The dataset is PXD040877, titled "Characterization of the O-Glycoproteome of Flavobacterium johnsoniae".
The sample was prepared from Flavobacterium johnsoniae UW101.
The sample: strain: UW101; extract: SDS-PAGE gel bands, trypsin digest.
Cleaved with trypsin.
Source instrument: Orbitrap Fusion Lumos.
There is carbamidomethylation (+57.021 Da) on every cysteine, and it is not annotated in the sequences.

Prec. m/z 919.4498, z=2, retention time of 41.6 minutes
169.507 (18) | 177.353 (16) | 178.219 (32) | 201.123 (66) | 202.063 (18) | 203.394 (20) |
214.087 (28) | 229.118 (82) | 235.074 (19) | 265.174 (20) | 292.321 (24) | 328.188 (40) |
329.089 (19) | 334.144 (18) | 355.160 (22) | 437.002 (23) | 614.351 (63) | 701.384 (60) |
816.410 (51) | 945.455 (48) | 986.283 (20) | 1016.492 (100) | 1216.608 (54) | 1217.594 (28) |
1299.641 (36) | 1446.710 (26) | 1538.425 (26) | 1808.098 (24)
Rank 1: DIVFM(+15.99)SLAEDSPEQLK
ID confidence: 99%
Elemental formula: C80H128N18O29S
Calculated mass: 1836.8815 Da
Error: +1.9 ppm
Explained intensity: 67%
Cleavages seen: 8 of 15
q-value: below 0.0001
Measured neutral mass: 1836.885 Da
Order not shown by the fragments: D1-I2, F4-M5, S6-L7, P12-K16
Labelled peaks:
169.507 (18) unassigned | 177.353 (16) unassigned | 178.219 (32) unassigned | 201.123 (66) a2 | 202.063 (18) unassigned | 203.394 (20) unassigned |
214.087 (28) unassigned | 229.118 (82) b2 | 235.074 (19) int M(+15.99)S | 265.174 (20) unassigned | 292.321 (24) unassigned | 328.188 (40) b3 |
329.089 (19) unassigned | 334.144 (18) unassigned | 355.160 (22) int PEQ | 437.002 (23) unassigned | 614.351 (63) y5 | 701.384 (60) y6 |
816.410 (51) y7 | 945.455 (48) y8 | 986.283 (20) unassigned | 1016.492 (100) y9 | 1216.608 (54) y11 | 1217.594 (28) unassigned |
1299.641 (36) y12-64 | 1446.710 (26) y13-64 | 1538.425 (26) unassigned | 1808.098 (24) unassigned